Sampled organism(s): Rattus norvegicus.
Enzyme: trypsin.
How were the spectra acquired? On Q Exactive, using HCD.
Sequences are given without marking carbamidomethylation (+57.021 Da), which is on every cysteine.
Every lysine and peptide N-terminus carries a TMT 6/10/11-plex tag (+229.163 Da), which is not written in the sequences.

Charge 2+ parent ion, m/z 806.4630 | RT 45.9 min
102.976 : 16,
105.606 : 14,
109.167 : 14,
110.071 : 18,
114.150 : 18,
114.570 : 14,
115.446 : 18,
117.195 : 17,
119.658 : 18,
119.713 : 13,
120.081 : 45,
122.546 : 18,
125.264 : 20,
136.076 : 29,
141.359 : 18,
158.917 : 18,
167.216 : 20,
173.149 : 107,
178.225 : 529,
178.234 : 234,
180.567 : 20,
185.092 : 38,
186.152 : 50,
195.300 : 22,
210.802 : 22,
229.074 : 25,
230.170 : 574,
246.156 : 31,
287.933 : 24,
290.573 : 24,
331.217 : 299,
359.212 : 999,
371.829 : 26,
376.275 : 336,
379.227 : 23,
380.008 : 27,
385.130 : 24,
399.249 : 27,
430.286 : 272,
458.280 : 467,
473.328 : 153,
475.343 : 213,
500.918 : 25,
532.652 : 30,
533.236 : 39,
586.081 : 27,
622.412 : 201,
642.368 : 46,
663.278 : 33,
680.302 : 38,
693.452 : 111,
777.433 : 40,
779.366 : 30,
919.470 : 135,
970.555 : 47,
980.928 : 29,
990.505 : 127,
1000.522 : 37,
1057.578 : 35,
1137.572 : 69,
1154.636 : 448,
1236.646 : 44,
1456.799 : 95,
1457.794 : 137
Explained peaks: y1 +K = 376.275, y2 +V = 475.343, y3 +F = 622.412, y4 +A = 693.452, y6 +YN = 970.555, y7 +S = 1057.578, y8 +P = 1154.636, b1 +E = 359.212, b2 +V = 458.280, b4 +PS = 642.368, b6 +YN = 919.470, b7 +A = 990.505, b8 +F = 1137.572, b9 +V = 1236.646, a1 = 331.217, a2 = 430.286, int. PS = 185.092, int. PSYNA = 533.236, int. PSYNAF = 680.302, immonium F = 120.081, immonium Y = 136.076, cleaved tag = 230.170
Best match: EVPSYNAFVK
Probability correct: 0.99
Modifications: only the fixed ones
Chemical formula: C70[13C]8H120N14[15N]2O20
Theoretical neutral mass: 1610.9074 Da
Mass error: +2.5 ppm
Intensity explained: 69%
Protein's organism: Rattus norvegicus